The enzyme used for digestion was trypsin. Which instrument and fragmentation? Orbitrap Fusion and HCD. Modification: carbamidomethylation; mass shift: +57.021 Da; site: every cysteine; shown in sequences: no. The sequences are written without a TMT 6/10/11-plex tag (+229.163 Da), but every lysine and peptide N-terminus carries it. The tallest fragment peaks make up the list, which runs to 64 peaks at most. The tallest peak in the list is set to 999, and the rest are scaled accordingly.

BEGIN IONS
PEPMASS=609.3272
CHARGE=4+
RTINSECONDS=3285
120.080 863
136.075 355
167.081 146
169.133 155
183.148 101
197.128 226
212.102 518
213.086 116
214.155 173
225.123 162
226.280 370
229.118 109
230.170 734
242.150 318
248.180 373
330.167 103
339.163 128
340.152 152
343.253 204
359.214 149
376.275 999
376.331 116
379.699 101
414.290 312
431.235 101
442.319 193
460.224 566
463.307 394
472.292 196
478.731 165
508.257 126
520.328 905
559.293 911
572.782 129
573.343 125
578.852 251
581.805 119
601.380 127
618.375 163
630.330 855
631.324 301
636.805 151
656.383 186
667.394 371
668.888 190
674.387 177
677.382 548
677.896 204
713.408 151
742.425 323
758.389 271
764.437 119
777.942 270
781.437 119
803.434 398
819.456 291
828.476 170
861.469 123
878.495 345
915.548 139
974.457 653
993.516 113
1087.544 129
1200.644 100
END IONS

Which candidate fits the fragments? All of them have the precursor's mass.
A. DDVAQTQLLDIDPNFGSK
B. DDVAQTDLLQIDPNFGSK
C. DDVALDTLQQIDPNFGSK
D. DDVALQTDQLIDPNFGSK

Best fit: B
Ion types: b and y; matched: 11 for A, 14 for B, 11 for C and 12 for D.

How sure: secure
Ion assignments:
120.08  immonium F
212.10  PN internal
213.09  DP internal
214.16  LQ-28 internal
229.12  DL internal
230.17  cleaved tag
242.15  LQ internal
330.17  TDL internal
376.28  y1
431.24  y6-17(2+)
460.22  b2
463.31  y2
520.33  y3
559.29  b3
630.33  b4
667.39  y4
758.39  b5
781.44  y5
861.47  y6-17
878.50  y6
974.46  b7
993.52  y7
1087.54  b8
1200.64  b9